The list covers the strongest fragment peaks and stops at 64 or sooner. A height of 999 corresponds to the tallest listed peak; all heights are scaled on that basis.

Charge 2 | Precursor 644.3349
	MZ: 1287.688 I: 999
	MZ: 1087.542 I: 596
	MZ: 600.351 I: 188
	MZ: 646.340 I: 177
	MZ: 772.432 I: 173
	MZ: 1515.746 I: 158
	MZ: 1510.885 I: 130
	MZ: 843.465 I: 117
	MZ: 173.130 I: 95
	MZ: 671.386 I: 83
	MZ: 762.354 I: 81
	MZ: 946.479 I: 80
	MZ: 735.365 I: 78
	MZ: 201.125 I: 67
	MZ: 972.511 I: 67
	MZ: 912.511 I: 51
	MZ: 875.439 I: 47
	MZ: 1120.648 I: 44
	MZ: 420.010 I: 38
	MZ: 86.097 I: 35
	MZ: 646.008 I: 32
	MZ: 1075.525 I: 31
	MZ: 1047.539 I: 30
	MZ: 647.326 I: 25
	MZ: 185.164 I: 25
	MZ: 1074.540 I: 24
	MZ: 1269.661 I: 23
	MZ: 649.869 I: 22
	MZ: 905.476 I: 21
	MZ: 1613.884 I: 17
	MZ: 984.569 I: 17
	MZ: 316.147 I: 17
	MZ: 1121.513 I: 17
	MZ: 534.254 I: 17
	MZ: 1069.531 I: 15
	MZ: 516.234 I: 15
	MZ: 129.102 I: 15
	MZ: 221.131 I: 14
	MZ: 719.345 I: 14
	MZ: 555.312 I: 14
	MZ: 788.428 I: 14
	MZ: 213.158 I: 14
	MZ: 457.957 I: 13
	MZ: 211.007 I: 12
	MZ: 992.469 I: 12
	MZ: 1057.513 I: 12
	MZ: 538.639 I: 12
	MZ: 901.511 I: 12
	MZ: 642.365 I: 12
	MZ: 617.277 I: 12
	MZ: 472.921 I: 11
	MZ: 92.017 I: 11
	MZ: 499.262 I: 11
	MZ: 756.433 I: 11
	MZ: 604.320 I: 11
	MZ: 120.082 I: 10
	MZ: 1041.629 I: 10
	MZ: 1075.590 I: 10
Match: TVDEATAPWGIK
Probability: 99%
Calculated mass: 1286.6507 Da | Share of listed intensity explained: 38%
Annotated peaks: y10 1087.54 | y5 600.35 | y7 772.43 | y8 843.47 | a2 173.13 | y6 671.39 | b2 201.13 | y9 972.51 | Imm-L/I 86.10 | b3 316.15 | y10-H2O 1069.53 | b5 516.23 | y1-H2O 129.10 | b6 617.28

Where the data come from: Biological source: Pseudomonas fluorescens. Conditions of this sample: material: cells; medium: BHI broth; time: 24 h growth; extract: whole-cell lysate, tryptic digest. The peptides come from proteins digested with trypsin. Instrument | TripleTOF 6600.